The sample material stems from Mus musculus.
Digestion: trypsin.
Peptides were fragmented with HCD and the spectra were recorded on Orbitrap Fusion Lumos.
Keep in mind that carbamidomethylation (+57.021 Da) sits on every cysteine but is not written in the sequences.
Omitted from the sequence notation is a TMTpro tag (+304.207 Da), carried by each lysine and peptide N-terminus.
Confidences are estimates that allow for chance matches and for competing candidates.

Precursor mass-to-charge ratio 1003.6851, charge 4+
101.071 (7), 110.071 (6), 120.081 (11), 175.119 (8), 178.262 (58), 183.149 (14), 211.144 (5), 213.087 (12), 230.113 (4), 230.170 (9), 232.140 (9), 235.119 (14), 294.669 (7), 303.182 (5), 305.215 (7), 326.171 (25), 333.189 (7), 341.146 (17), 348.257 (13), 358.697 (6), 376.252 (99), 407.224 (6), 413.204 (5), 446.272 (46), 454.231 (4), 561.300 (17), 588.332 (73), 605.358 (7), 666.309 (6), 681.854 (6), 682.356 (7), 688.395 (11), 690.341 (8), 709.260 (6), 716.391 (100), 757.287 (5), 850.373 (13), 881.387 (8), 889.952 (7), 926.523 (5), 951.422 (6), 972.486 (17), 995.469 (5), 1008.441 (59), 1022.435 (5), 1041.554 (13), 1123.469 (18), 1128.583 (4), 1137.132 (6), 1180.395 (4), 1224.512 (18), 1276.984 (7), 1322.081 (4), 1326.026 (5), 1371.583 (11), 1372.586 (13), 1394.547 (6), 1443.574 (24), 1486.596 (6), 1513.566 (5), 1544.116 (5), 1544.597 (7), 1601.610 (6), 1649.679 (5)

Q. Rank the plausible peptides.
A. APDQPLDSPHVCRPCDCESDFTDGTCEDLTGR
Estimated probability: 0.99

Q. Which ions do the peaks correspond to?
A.
- Q immonium, 101.07
- H immonium, 110.07
- F immonium, 120.08
- y(1), 175.12
- int(PL-CO), 183.15
- int(PL), 211.14
- int(PD), 213.09
- y(2), 232.14
- int(PH), 235.12
- whole tag, 305.22
- int(PLD), 326.17
- y(3), 333.19
- int(PDQ), 341.15
- a(1), 348.26
- b(1), 376.25
- int(PLDS), 413.20
- y(4), 446.27
- int(DQPL), 454.23
- y(5), 561.30
- b(3), 588.33
- int(PDQPLD), 666.31
- b(10)^2, 681.85
- b(10)^2 13C, 682.36
- a(4), 688.40
- y(6), 690.34
- b(4), 716.39
- y(7), 850.37
- b(6), 926.52
- y(8), 951.42
- y(9), 1008.44
- b(7), 1041.55
- y(10), 1123.47
- b(8), 1128.58
- y(11), 1224.51
- y(12), 1371.58
- y(12) 13C, 1372.59

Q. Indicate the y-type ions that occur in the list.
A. y1, y2, y3, y4, y5, y6, y7, y8, y9, y10, y11 and y12.

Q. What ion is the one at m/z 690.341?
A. The ion at m/z 690.341 is y(6), corresponding to the last 6 residues (EDLTGR), charge 1+.

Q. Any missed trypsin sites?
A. None present.

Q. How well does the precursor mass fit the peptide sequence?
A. The theoretical m/z is 1003.6848, which gives an error of +0.3 ppm.